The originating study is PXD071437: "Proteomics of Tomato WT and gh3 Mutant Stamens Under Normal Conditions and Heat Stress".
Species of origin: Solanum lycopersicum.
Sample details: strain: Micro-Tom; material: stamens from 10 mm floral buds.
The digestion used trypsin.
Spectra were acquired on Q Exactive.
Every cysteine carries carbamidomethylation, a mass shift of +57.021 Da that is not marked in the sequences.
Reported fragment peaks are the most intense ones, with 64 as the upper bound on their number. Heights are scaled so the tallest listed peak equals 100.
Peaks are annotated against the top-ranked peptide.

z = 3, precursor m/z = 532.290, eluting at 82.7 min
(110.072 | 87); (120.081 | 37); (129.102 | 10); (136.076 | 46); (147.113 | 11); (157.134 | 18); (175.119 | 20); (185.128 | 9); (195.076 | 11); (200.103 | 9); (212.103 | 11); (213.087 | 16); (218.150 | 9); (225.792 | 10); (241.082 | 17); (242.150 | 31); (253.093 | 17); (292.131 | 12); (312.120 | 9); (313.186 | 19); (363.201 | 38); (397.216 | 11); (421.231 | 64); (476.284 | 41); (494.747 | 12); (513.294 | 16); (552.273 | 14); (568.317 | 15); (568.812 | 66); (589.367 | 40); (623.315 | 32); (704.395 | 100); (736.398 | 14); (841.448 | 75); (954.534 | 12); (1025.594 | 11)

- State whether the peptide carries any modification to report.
  No modifications to list.

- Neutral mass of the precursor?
  (m/z − 1.00728) × 3 = 1593.848 Da.

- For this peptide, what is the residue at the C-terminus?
  Arginine, i.e. R.

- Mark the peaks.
  imm. H at 110.07, internal-AL-CO at 157.13, y1 at 175.12, internal-AL at 185.13, internal-QA at 200.10, b2-NH3 at 241.08, internal-LQ at 242.15, internal-HD at 253.09, b3-NH3 at 312.12, internal-ALQ at 313.19, y3 at 363.20, y7++ at 421.23, y4 at 476.28, b9-H2O++ at 494.75, y9++ at 513.29, b5-H2O at 552.27, y10-H2O++ at 568.32, y10-NH3++ at 568.81, y5 at 589.37, b6-H2O at 623.32, y6 at 704.40, b7-H2O at 736.40, y7 at 841.45, y8 at 954.53

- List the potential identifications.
  1. QEALQALHDLITSR (99%)

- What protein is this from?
  Eukaryotic translation initiation factor 3 subunit A (A0A3Q7JGJ6), residues 24 to 37; it is shared, with other genes numbering 1.

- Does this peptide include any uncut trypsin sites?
  No missed cleavages.

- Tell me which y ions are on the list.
  y1, y3, y4, y5, y6, y7, y8 and y9.